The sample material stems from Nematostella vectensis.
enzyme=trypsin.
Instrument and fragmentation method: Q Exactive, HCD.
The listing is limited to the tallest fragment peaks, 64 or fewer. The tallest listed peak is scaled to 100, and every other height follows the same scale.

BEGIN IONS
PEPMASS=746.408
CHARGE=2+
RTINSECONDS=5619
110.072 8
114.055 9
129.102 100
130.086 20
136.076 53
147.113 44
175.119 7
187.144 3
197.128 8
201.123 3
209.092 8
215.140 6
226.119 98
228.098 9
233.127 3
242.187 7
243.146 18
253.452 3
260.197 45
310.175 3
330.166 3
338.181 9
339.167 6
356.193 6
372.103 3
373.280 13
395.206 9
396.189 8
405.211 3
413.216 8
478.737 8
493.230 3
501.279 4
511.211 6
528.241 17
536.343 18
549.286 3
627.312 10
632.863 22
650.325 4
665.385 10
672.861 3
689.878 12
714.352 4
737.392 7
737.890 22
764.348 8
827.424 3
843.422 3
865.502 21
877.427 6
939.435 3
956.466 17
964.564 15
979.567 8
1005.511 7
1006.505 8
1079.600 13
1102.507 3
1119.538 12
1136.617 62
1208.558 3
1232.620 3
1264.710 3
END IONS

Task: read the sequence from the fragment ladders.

Precursor m/z 746.408 at 2+ works out to 1490.801 Da neutral mass.

y ions, from the C-terminus, starting at water plus a proton (19.018):
y1 147.113: +128.095 = K
y2 260.197: +113.084 = L/I
y3 373.280: +113.083 = L/I
y4 536.343: +163.063 = Y
y5 665.385: +129.042 = E
y7 865.502: +200.117 = a gap, perhaps L/I + S, or T + V
y8 964.564: +99.062 = V
y9 1079.600: +115.036 = D
y10 1136.617: +57.017 = G
y11 1264.710: +128.093 = K
From the final y ion to the full peptide (MH+): 227.10 = a stretch of undetermined residues

For the b series, read from the N-terminus and start from a proton (1.007):
b1 114.055: +113.048 = A with the terminal +42.01
b2 228.098: +114.043 = N
b3 356.193: +128.095 = K
b4 413.216: +57.023 = G
b5 528.241: +115.025 = D
b6 627.312: +99.071 = V
b7 714.352: +87.040 = S
b8 827.424: +113.072 = L/I
b9 956.466: +129.042 = E
b10 1119.538: +163.072 = Y
b11 1232.620: +113.082 = L/I
MH+ less water exceeds the last b ion by 241.18, corresponding to a gap, perhaps K + L/I

[Acetyl]-ANKGDVSIEYIIK matches; calculated mass 1490.798 Da. These steps cannot tell L from I.

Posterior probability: 99%
Peak labels:
* 114.055 = b1
* 129.102 = y1-H2O
* 130.086 = y1-NH3
* 136.076 = imm Y
* 147.113 = y1
* 201.123 = internal-SI
* 228.098 = b2
* 242.187 = y2-H2O
* 243.146 = internal-NK
* 260.197 = y2
* 330.166 = internal-SIE
* 338.181 = b3-H2O
* 339.167 = b3-NH3
* 356.193 = b3
* 373.280 = y3
* 395.206 = b4-H2O
* 396.189 = b4-NH3
* 405.211 = b8-H2O^2
* 413.216 = b4
* 478.737 = b9^2
* 493.230 = internal-SIEY
* 511.211 = b5-NH3
* 528.241 = b5
* 536.343 = y4
* 627.312 = b6
* 632.863 = y11^2
* 665.385 = y5
* 689.878 = y12^2
* 714.352 = b7
* 737.392 = parent-H2O^2
* 737.890 = parent-NH3^2
* 827.424 = b8
* 865.502 = y7
* 939.435 = b9-NH3
* 956.466 = b9
* 964.564 = y8
* 1079.600 = y9
* 1102.507 = b10-NH3
* 1119.538 = b10
* 1136.617 = y10
* 1232.620 = b11
* 1264.710 = y11